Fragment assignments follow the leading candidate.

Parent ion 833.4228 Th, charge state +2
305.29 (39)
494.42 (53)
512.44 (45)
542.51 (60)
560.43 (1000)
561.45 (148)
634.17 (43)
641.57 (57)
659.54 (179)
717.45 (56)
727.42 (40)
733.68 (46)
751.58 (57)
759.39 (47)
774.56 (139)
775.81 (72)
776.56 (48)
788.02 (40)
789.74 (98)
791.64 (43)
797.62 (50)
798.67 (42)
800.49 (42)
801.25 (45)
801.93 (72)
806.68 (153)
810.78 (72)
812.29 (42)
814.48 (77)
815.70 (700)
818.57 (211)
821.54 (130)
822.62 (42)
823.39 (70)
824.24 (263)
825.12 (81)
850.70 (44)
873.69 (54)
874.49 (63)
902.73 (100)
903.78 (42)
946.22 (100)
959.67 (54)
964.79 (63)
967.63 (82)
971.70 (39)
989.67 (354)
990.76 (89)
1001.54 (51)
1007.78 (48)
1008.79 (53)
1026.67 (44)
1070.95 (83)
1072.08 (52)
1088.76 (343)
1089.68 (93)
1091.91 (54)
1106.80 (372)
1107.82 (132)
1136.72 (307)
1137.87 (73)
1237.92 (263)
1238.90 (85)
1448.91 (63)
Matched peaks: y3 = 305.29 | b5-H2O = 512.44 | y6-H2O = 542.51 | y6 = 560.43 | y6 isotope = 561.45 | y7-H2O = 641.57 | y7 or b6-H2O = 659.54 | y8 = 774.56 | b8-H2O = 874.49 | y9 = 902.73 | y9 isotope = 903.78 | y10-H2O = 971.70 | y10 = 989.67 | y10 isotope = 990.76 | b10-H2O = 1088.76 | b10 = 1106.80 | b10 isotope = 1107.82 | y11 = 1136.72 | y11 isotope = 1137.87 | y12 = 1237.92 | y12 isotope = 1238.90 | b14 = 1448.91
Candidate peptides:
1) ESVLTFSQDVPGTSAK (prob. 99%)
Formula: C72H116N18O27
Theoretical neutral mass: 1664.8257 Da
Precursor mass error: +3.2 ppm
Bonds covered: 8 of 15
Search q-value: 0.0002
Order not shown by the fragments: E1-L4, D9-V10, P11-T13, A15-K16

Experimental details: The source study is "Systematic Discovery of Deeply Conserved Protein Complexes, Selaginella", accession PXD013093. The sample originates from Selaginella moellendorffii. Experimental condition: run type: fraction series; material: green tissue; extract: native protein extract, size exclusion chromatography; fraction: SEC fraction 03. Digestion was done with trypsin. The instrument used was Orbitrap Fusion Lumos. The fragment scans are low resolution (about ±0.5 m/z).